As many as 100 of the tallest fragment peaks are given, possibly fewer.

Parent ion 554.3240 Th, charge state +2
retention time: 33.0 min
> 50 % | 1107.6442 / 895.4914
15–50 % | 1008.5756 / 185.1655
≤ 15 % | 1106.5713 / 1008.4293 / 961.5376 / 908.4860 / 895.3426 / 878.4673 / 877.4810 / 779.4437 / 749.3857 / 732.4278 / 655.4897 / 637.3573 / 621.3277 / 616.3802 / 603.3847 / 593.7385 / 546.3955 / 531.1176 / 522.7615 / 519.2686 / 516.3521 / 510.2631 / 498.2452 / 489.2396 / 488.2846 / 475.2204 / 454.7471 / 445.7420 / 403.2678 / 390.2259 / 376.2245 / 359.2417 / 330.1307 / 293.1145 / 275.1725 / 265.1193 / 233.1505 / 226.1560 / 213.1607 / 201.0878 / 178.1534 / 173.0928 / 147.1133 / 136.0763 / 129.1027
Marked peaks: y1 +K 147.1133, y2 +Q 275.1725, y3 +K 403.2678, y4 +I 516.3521, y5 +S 603.3847, y6 +E 732.4278, y7 +Y 895.4914, y8 +I 1008.5756, b2 +VI 213.1607, b3 +Y 376.2245, b8 961.5376, y1-H2O 129.1027, y7-H2O 877.4810, y7-NH3 878.4673, a2 185.1655, parent 1107.6442, int. YE-CO 265.1193, int. YE 293.1145, immonium Y 136.0763
Proposed sequence: VIYESIKQK, 0.99
Formula: C51H86N12O15
Error: -0.1 ppm
Cleavages seen: 8 of 8
Measured neutral mass: 1106.633 Da
Residues the ladder does not order: none

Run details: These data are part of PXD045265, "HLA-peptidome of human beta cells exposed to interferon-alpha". The biological material was derived from Homo sapiens. Conditions of this sample: strain: ECN90 beta-cell line; material: pancreatic beta cells; treatment: interferon-alpha; fraction: even HPLC fractions pool. Note that the peptides were measured with no protease digestion. The instrument in this experiment was Q Exactive HF.